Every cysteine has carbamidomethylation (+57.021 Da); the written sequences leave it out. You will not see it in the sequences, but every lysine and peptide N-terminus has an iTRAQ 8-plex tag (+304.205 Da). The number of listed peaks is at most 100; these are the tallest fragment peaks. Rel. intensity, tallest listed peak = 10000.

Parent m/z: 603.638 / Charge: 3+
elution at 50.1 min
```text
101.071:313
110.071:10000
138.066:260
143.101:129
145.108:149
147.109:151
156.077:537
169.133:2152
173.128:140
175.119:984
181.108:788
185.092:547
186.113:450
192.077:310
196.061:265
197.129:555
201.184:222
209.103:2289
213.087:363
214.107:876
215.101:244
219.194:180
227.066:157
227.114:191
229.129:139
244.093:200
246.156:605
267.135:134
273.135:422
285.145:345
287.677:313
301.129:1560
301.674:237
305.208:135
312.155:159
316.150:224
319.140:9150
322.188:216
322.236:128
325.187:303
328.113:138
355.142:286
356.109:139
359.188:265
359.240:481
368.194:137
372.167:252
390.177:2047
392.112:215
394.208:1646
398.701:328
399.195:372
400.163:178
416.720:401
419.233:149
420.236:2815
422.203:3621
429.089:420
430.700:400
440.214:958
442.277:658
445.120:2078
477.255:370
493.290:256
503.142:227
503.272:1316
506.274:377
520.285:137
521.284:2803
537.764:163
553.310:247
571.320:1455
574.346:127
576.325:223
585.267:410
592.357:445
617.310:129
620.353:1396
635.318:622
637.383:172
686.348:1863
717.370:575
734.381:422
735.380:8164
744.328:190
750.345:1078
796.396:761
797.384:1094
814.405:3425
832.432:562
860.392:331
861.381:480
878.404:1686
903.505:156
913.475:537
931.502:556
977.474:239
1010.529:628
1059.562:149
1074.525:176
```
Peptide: DTVDPVQDEM[+15.9949]LAR (almost certain, 99%)
Molecular formula: C68[13C]7H125N20[15N]O28S | Matched intensity: 43%
Peak assignments:
101.071 immonium Q
175.119 y1
229.129 y2-NH3
246.156 y2
305.208 tag ion
312.155 int VDP
316.150 int TVD
325.187 int PVQ
359.240 y3
392.112 int DEM[+15.9949]
420.236 b1
430.700 y7-H2O++
440.214 int DPVQ
442.277 y4-CH4SO
493.290 a2
503.272 b2-H2O
506.274 y4
521.284 b2
537.764 y9++
571.320 y5-CH4SO
592.357 a3
617.310 y5-H2O
620.353 b3
635.318 y5
686.348 y6-CH4SO
717.370 b4-H2O
735.380 b4
750.345 y6
814.405 y7-CH4SO
832.432 b5
860.392 y7-H2O
861.381 y7-NH3
878.404 y7
903.505 a6
913.475 y8-CH4SO
931.502 b6
977.474 y8
1010.529 y9-CH4SO
1059.562 b7
1074.525 y9

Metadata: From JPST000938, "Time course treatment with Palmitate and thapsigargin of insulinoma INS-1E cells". Sample from Rattus rattus. Sample conditions: material: INS-1E insulinoma cells; strain: INS-1E. Digestion was done with trypsin. Measured on LTQ Orbitrap Velos (HCD).